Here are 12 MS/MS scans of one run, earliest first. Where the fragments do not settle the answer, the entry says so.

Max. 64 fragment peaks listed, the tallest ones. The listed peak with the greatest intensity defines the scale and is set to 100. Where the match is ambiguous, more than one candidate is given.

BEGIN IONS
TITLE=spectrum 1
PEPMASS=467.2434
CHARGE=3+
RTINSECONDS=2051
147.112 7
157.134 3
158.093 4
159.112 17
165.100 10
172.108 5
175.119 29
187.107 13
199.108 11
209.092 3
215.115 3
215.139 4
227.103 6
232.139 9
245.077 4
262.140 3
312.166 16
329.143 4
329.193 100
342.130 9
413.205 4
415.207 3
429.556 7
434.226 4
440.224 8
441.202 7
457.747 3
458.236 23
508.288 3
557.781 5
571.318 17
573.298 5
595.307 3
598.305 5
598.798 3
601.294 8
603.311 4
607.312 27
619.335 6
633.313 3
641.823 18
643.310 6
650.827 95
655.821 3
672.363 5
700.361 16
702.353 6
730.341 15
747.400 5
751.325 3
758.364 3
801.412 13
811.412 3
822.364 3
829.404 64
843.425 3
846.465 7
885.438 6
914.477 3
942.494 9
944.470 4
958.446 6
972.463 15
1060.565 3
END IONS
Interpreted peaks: 175.119 (y(1) +R), 232.139 (y(2) +G), 329.193 (y(3) +P), 165.100 (y(3)²⁺), 458.236 (y(4) +E), 958.446 (y(8)), 557.781 (y(9)²⁺ +R), 607.312 (y(10)²⁺ +V), 650.827 (y(11)²⁺ +S), 187.107 (b(2) +VS), 571.318 (b(5) +VRE), 700.361 (b(6) +E), 829.404 (b(7) +E), 415.207 (b(7)²⁺), 942.494 (b(8) +I), 158.093 (y(1)-NH3), 215.115 (y(2)-NH3), 312.166 (y(3)-NH3), 440.224 (y(4)-H2O), 598.305 (y(10)-H2O²⁺), 598.798 (y(10)-NH3²⁺), 641.823 (y(11)-H2O²⁺), 159.112 (a(2)), 672.363 (a(6)), 801.412 (a(7)), 199.108 (EP-CO internal), 209.092 (EP-H2O internal), 227.103 (EP internal)
Call: VSVREEEIEPGR
Estimated probability: 99%
Alternative assignments: none in contention
Mass error: -1.4 ppm
Explained intensity: 74%
Observed mass: 1398.708 Da
Order not shown by the fragments: none

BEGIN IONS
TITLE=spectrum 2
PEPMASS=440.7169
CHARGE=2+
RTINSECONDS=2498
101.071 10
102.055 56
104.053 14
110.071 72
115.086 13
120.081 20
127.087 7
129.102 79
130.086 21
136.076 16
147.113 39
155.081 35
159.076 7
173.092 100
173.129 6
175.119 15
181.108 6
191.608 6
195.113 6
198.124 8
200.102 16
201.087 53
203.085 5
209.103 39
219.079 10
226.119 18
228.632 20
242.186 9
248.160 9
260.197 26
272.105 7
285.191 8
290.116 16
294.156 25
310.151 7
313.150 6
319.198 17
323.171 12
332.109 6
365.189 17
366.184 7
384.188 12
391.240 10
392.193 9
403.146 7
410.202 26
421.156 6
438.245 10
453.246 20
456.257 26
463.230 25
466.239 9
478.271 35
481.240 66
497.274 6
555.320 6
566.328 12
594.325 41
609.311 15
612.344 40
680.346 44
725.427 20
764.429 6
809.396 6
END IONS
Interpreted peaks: 147.113 (y(1) +K), 260.197 (y(2) +L), 391.240 (y(3) +M), 478.271 (y(4) +S), 609.311 (y(5) +M), 680.346 (y(6) +A), 809.396 (y(7) +E), 201.087 (b(2) +AE), 129.102 (y(1)-H2O), 130.086 (y(1)-NH3), 242.186 (y(2)-H2O), 173.092 (a(2)), 272.105 (AMS-H2O internal), 290.116 (AMS internal), 421.156 (AMSM internal), 102.055 (imm E), 104.053 (imm M)
Call: AEAMSMLK
Estimated probability: 99%
Alternative assignments: none in contention
Mass error: -0.2 ppm
Explained intensity: 40%
Observed mass: 879.419 Da
Order not shown by the fragments: none

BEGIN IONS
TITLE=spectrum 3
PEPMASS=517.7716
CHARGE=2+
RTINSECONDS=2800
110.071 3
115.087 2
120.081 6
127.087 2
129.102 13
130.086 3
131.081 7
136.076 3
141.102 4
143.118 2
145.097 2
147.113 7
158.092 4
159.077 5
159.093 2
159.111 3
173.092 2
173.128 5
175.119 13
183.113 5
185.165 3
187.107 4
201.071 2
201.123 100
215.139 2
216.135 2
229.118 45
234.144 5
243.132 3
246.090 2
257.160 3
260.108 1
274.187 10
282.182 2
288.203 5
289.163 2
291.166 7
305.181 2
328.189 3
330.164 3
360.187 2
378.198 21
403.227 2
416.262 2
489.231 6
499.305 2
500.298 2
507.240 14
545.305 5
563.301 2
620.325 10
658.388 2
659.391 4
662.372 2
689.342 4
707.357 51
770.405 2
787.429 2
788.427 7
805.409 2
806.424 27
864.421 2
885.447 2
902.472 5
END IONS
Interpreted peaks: 147.113 (y(1) +K), 234.144 (y(2) +S), 291.166 (y(3) +G), 378.198 (y(4) +S), 507.240 (y(5) +E), 620.325 (y(6) +I), 707.357 (y(7) +S), 806.424 (y(8) +V), 229.118 (b(2) +DL), 328.189 (b(3) +V), 129.102 (y(1)-H2O), 130.086 (y(1)-NH3), 216.135 (y(2)-H2O), 360.187 (y(4)-H2O), 489.231 (y(5)-H2O), 689.342 (y(7)-H2O), 201.123 (a(2)), 159.111 (VS-CO internal), 187.107 (VS internal), 215.139 (IE-CO internal), 243.132 (IE internal), 330.164 (SIE internal)
Call: DLVSIESGSK
Estimated probability: 99%
Alternative assignments: none in contention
Mass error: -0.5 ppm
Explained intensity: 70%
Observed mass: 1033.529 Da
Order not shown by the fragments: D1-L2

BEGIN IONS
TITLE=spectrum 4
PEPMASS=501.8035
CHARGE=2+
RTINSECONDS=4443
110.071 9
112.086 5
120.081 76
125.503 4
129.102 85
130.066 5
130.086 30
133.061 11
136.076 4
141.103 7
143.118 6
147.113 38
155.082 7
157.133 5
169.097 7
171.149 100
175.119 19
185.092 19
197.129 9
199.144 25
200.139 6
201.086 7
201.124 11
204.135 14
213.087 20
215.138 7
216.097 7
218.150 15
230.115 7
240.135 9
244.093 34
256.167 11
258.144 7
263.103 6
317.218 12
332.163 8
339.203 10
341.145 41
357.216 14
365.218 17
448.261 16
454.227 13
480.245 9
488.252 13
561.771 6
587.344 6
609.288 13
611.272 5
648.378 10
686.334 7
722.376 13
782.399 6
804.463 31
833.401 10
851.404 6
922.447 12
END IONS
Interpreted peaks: 147.113 (y(1) +K), 204.135 (y(2) +G), 317.218 (y(3) +I), 448.261 (y(4) +M), 648.378 (y(6) +TV), 804.463 (y(8) +GV), 199.144 (b(2) +VV), 256.167 (b(3) +G), 129.102 (y(1)-H2O), 130.086 (y(1)-NH3), 365.218 (y(7)-H2O²⁺), 171.149 (a(2)), 240.135 (GVT-H2O internal), 258.144 (GVT internal), 332.163 (TVM internal), 357.216 (VGVT internal)
Call: VVGVTVMIGK
Estimated probability: 99%
Alternative assignments: none in contention
Mass error: -1.9 ppm
Explained intensity: 47%
Observed mass: 1001.592 Da
Order not shown by the fragments: T5-V6

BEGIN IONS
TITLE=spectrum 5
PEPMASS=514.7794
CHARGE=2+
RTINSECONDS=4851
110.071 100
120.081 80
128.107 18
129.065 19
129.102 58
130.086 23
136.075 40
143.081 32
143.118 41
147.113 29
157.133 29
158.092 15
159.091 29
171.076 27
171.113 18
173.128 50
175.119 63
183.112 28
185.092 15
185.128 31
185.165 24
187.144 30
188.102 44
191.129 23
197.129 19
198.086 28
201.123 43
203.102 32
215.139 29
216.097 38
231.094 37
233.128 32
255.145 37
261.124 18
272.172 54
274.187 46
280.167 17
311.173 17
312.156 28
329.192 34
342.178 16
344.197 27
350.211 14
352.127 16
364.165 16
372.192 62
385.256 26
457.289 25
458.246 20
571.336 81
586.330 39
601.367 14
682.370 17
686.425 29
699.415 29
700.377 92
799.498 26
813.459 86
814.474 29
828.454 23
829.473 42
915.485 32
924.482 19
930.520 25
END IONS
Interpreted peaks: 175.119 (y(1) +R), 272.172 (y(2) +P), 385.256 (y(3) +L), 571.336 (y(4) +W), 700.377 (y(5) +E), 813.459 (y(6) +L), 216.097 (b(2) +NT), 158.092 (y(1)-NH3), 255.145 (y(2)-NH3), 682.370 (y(5)-H2O), 342.178 (y(5)-NH3²⁺), 198.086 (b(2)-H2O), 311.173 (b(3)-H2O), 312.156 (b(3)-NH3), 188.102 (a(2)), 159.091 (imm W)
Call: NTLEWLPR
Estimated probability: 99%
Alternative assignments: none in contention
Mass error: -0.8 ppm
Explained intensity: 31%
Observed mass: 1027.544 Da
Order not shown by the fragments: N1-T2

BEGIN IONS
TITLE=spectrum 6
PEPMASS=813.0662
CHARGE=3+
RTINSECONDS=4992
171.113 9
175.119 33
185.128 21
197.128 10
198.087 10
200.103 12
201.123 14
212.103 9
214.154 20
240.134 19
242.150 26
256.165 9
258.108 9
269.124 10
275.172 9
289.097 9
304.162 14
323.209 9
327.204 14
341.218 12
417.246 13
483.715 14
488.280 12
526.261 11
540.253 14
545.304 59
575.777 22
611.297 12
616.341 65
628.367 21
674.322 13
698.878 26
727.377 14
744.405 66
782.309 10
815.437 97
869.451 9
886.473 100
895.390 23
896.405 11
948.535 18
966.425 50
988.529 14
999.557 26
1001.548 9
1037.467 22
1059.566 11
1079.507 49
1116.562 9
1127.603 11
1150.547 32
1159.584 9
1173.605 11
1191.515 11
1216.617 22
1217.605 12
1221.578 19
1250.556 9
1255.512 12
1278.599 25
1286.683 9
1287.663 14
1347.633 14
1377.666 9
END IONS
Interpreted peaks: 175.119 (y(1) +R), 304.162 (y(2) +E), 417.246 (y(3) +I), 488.280 (y(4) +A), 545.304 (y(5) +G), 616.341 (y(6) +A), 744.405 (y(7) +Q), 815.437 (y(8) +A), 886.473 (y(9) +A), 999.557 (y(10) +L), 1159.584 (y(11) +C(cam)), 1216.617 (y(12) +G), 1287.663 (y(13) +A), 185.128 (b(2) +AL), 242.150 (b(3) +G), 895.390 (b(9)), 966.425 (b(10) +A), 483.715 (b(10)²⁺), 1079.507 (b(11) +I), 540.253 (b(11)²⁺), 1150.547 (b(12) +A), 575.777 (b(12)²⁺), 1221.578 (b(13) +A), 611.297 (b(13)²⁺), 1278.599 (b(14) +G), 727.377 (y(7)-NH3), 869.451 (y(9)-NH3), 214.154 (a(3)), 171.113 (LG internal), 200.103 (AQ internal), 256.165 (AIA internal), 289.097 (AGC(cam) internal), 327.204 (AIAA internal)
Call: ALGADNTHDAIAAGC(cam)LAAQAGAIER
Estimated probability: 99%
Alternative assignments: none in contention
Mass error: -2.0 ppm
Explained intensity: 71%
Observed mass: 2436.177 Da
Order not shown by the fragments: A1-L2, A4-D9

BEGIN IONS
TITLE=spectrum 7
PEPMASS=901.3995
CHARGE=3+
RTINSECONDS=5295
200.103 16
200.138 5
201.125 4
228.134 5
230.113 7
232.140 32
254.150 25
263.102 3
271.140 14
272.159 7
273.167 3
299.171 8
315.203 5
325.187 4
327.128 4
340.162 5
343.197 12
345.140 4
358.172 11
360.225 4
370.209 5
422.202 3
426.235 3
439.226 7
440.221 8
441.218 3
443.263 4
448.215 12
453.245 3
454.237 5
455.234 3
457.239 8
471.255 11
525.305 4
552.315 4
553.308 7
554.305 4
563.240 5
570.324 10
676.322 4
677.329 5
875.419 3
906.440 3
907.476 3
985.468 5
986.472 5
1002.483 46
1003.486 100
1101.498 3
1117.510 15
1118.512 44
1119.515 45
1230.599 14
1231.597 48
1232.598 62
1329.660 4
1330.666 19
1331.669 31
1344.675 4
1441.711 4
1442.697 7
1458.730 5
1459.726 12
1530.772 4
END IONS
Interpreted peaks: 263.102 (b(2) +FD)
Call: FDMEPNYM(ox)SSSQYQAFAADTVKR
Estimated probability: 45%
Alternative assignments: FDM(ox)EPNYMSSSQYQAFAADTVKR, probability 15%; other, probability 40%
The site of the modification is ambiguous.
Observed mass: 2701.177 Da
Probably co-isolated: LSAAQVIDPTQLDTDGR/2 at m/z 900.46, with 201.125 (b(2)), 232.140 (y(2)), 272.159 (b(3)), 343.197 (b(4)), 448.215 (y(4)), 471.255 (b(5)), 563.240 (y(5)), 570.324 (b(6)), 676.322 (y(6)), 1002.483 (y(9)), 1117.510 (y(10)), 1230.599 (y(11)), 1329.660 (y(12))

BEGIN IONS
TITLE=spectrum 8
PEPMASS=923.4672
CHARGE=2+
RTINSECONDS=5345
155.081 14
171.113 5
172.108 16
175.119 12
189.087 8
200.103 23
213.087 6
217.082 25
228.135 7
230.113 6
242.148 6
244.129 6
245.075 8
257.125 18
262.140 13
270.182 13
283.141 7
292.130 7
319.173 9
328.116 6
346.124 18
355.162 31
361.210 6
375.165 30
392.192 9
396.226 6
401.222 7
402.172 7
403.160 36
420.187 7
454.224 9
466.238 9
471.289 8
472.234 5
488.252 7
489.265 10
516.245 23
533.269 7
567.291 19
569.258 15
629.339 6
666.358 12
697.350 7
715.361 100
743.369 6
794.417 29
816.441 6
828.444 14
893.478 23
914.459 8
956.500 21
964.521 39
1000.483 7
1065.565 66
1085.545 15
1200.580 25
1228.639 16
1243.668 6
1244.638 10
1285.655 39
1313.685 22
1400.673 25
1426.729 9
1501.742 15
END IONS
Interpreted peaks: 262.140 (y(2) +DK), 361.210 (y(3) +V), 489.265 (y(4) +Q), 715.361 (y(6) +PE), 828.444 (y(7) +L), 956.500 (y(9) +GA), 1085.545 (y(10) +E), 1200.580 (y(11) +D), 1426.729 (y(13) +LL), 200.103 (b(2) +QA), 257.125 (b(3) +G), 420.187 (b(4) +Y), 533.269 (b(5) +L), 1228.639 (b(12)), 244.129 (y(2)-H2O), 472.234 (y(4)-NH3), 697.350 (y(6)-H2O), 402.172 (b(4)-H2O), 403.160 (b(4)-NH3), 516.245 (b(5)-NH3), 629.339 (b(6)-NH3), 743.369 (b(7)-H2O), 1000.483 (b(10)-H2O), 172.108 (a(2)), 392.192 (a(4)), 914.459 (precursor-H2O²⁺), 228.135 (QV internal), 242.148 (GAL internal), 245.075 (DE internal), 292.130 (AGY internal), 355.162 (PEQ internal), 569.258 (PEQVD internal)
Call: QAGYLLDEGALPEQVDK
Estimated probability: 99%
Alternative assignments: none in contention
Mass error: +2.3 ppm
Explained intensity: 49%
Observed mass: 1844.920 Da
Order not shown by the fragments: Q1-A2, G9-A10, D16-K17
Probably co-isolated: TDETDGYTAVQVTFGSR/2 at m/z 923.93, with 175.119 (y(1)), 217.082 (b(2)), 319.173 (y(3)), 346.124 (b(3)), 466.238 (y(4)), 567.291 (y(5)), 666.358 (y(6)), 794.417 (y(7)), 893.478 (y(8)), 964.521 (y(9)), 1065.565 (y(10)), 1285.655 (y(12)), 1400.673 (y(13))

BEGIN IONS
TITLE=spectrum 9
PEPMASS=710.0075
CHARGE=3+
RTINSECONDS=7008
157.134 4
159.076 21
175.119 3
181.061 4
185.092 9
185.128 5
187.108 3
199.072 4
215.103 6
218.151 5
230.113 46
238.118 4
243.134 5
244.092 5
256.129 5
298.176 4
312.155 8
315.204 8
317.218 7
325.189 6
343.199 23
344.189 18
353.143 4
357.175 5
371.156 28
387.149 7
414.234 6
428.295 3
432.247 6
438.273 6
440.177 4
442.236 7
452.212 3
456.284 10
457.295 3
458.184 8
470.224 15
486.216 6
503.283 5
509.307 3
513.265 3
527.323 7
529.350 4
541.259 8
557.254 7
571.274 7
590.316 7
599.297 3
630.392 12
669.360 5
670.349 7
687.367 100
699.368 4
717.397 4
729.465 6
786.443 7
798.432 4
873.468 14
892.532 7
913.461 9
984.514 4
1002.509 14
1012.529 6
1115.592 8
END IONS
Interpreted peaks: 175.119 (y(1) +R), 529.350 (y(5)), 630.392 (y(6) +T), 729.465 (y(7) +V), 892.532 (y(8) +Y)
Call: LDDAGM(ox)AAQM(ox)AEYVTAAVLR
Estimated probability: 90%
Alternative assignments: none in contention
Mass error: +1.4 ppm
Explained intensity: 5%
Observed mass: 2127.001 Da
Order not shown by the fragments: L1-E12, A16-L19
Probably co-isolated: SAALLAGDVDVIESVPSADVAK/3 at m/z 709.71, with 159.076 (b(2)), 218.151 (y(2)), 230.113 (b(3)), 317.218 (y(3)), 343.199 (b(4)), 432.247 (y(4)), 456.284 (b(5)), 503.283 (y(5)), 527.323 (b(6)), 590.316 (y(6)), 687.367 (y(7)), 699.368 (b(8)), 786.443 (y(8)), 873.468 (y(9)), 1002.509 (y(10))

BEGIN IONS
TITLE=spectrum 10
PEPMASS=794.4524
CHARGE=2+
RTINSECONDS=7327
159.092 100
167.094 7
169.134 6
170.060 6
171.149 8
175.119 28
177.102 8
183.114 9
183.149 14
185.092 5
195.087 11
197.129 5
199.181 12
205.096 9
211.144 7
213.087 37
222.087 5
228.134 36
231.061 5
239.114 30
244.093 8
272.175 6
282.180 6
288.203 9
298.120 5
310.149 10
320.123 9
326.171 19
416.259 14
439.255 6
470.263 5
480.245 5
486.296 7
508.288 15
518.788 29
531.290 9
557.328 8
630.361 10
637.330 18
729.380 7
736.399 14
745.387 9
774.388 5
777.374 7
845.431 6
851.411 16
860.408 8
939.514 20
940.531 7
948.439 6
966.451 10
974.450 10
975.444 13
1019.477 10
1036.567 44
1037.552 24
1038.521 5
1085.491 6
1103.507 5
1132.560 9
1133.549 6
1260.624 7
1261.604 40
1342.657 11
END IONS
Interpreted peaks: 486.296 (y(4)), 557.328 (y(5) +A), 729.380 (y(7) +GD), 939.514 (y(9) +PI), 470.263 (y(9)²⁺), 1036.567 (y(10) +P), 518.788 (y(10)²⁺), 439.255 (b(4)), 199.181 (a(2))
Call: LLPDLPPIGDAPELK
Estimated probability: 90%
Alternative assignments: none in contention
Mass error: -1.1 ppm
Explained intensity: 16%
Observed mass: 1586.890 Da
Order not shown by the fragments: L1-D4, P7-I8, G9-D10, P12-K15

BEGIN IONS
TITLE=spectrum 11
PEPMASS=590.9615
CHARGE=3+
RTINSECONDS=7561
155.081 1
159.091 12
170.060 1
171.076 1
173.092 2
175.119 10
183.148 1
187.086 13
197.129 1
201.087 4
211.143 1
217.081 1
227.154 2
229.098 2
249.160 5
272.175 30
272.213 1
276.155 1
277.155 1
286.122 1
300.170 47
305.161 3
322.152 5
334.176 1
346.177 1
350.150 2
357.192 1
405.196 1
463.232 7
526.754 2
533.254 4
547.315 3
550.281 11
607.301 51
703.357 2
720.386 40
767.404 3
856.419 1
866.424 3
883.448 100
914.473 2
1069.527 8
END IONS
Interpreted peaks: 175.119 (y(1) +R), 547.315 (y(5)), 767.404 (y(7) +GY), 914.473 (y(8) +F), 201.087 (b(2) +AE), 173.092 (a(2))
Call: AEVPLSEMFGYSTALR
Estimated probability: 90%
Alternative assignments: none in contention
Mass error: -1.8 ppm
Explained intensity: 6%
Observed mass: 1769.863 Da
Order not shown by the fragments: A1-E2, V3-M8, G10-Y11, S12-L15
Probably co-isolated: LWYIGPMFR/2 at m/z 591.81, with 300.170 (b(2)), 463.232 (b(3)), 550.281 (y(4)), 607.301 (y(5)), 720.386 (y(6)), 883.448 (y(7)), 1069.527 (y(8))

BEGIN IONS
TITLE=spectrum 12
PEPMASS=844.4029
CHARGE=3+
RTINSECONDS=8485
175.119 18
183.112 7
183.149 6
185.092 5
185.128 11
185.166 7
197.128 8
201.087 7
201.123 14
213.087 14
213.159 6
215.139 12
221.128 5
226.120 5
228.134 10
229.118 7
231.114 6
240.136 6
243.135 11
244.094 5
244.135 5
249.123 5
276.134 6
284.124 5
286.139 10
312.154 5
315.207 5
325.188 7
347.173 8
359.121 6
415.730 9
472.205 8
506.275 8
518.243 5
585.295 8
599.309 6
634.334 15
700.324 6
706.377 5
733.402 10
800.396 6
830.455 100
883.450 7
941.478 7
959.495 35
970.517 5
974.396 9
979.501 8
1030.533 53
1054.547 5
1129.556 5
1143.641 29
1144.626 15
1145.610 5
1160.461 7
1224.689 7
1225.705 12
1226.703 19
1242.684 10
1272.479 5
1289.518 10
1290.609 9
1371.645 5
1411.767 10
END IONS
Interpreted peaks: 175.119 (y(1) +R), 506.275 (y(4) +TVM), 634.334 (y(5) +Q), 733.402 (y(6) +V), 830.455 (y(7) +P), 415.730 (y(7)²⁺), 959.495 (y(8) +E), 1030.533 (y(9) +A), 1242.684 (y(11) +VL), 228.134 (b(2) +LN), 472.205 (b(4) +ED), 585.295 (b(5) +L), 700.324 (b(6) +D), 974.396 (b(8) +NC(cam)), 1160.461 (b(9) +W), 1289.518 (b(10) +E), 941.478 (y(8)-H2O), 1224.689 (y(11)-H2O), 1272.479 (b(10)-NH3), 183.112 (TV-H2O internal), 185.128 (LA internal), 185.166 (VL-CO internal), 197.128 (PV internal), 201.087 (AE internal), 201.123 (TV internal), 213.159 (VL internal), 229.118 (DL internal), 244.094 (NE internal), 325.188 (PVQ internal), 359.121 (NED internal)
Call: LNEDLDNC(cam)WEVLAEPVQTVMR
Estimated probability: 99%
Alternative assignments: none in contention
Mass error: +1.4 ppm
Explained intensity: 60%
Observed mass: 2530.187 Da
Order not shown by the fragments: L1-N2, E3-D4, N7-C8, V11-L12, T18-M20

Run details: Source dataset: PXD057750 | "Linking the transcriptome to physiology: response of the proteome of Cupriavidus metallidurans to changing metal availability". Organism: Cupriavidus metallidurans CH34. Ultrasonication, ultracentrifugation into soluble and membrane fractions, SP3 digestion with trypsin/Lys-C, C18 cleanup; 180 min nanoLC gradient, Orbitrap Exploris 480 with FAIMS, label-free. Experimental condition: medium: Tris-buffered mineral salt medium with sodium gluconate. Protein digestion was performed with trypsin. Instrument: Orbitrap Exploris 480 (fragmentation by HCD).